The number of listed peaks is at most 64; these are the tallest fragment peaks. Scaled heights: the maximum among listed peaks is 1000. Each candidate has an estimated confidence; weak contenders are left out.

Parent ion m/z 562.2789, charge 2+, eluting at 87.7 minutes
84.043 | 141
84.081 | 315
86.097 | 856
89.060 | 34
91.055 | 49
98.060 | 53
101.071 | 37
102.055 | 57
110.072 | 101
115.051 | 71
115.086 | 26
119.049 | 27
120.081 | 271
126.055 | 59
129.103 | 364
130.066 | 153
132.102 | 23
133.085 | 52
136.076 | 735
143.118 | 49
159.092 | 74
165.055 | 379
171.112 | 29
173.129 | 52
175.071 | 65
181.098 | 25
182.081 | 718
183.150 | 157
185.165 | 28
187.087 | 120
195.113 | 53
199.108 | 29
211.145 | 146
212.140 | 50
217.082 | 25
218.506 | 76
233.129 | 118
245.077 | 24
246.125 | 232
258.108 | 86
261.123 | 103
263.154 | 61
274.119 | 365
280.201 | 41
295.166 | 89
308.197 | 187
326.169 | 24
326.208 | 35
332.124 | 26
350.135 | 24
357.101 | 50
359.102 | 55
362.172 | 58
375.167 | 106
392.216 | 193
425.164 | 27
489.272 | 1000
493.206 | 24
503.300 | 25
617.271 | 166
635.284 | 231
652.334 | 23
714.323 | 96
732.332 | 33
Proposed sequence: SWTPYPPLY
Chance of being right: 99%
Theoretical neutral mass: 1122.5386 Da; Precursor mass error: +4.1 ppm; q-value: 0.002; Species: Homo sapiens
Fragment assignments:
imm. L/I: 86.097
imm. Y: 136.076
imm. W: 159.092
int(TP-28): 171.112
int(TP-18): 181.098
y(1): 182.081
int(PL-28): 183.150
int(PP): 195.113
int(TP): 199.108
int(PL): 211.145
int(PY-28): 233.129
a(2): 246.125
int(PY): 261.123
b(2): 274.119
y(2): 295.166
int(PPL): 308.197
int(TPY): 362.172
b(3): 375.167
y(3): 392.216
y(4): 489.272
b(5)-18: 617.271
b(5): 635.284
y(5): 652.334
b(6)-18: 714.323
b(6): 732.332

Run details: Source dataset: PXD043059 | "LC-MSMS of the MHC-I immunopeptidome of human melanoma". organism=Homo sapiens. Sample conditions: extract: MHC class I immunoprecipitated peptides. The samples were not digested with a protease. Instrument: orbitrap.